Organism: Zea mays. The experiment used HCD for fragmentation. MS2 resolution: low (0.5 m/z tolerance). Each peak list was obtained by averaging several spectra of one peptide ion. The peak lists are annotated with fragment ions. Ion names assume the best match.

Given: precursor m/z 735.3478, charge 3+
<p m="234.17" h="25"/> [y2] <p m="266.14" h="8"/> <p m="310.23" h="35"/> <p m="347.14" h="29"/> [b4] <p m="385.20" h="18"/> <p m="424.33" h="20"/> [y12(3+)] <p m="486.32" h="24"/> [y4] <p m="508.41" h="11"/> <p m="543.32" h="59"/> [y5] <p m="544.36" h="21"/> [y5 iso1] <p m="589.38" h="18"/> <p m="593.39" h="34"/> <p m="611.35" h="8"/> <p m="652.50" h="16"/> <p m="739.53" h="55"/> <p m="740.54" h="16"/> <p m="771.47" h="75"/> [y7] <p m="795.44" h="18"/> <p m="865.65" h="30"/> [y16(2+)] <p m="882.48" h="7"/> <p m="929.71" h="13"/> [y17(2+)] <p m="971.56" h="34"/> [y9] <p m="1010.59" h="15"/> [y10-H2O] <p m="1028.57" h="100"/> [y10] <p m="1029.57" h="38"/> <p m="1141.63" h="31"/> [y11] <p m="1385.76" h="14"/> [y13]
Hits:
#1 AAGFQIC(+57.02)ADELGSIVEGHDSK 99%
Modifications: carbamidomethylation on C7
Formula: C93H146N26O34S
Theoretical neutral mass: 2203.0215 Da
Share of listed intensity explained: 64%
Bond coverage: 11 of 20
Residues the ladder does not order: A1-F4, I6-A8, S13-I14, V15-E16, H18-D19, S20-K21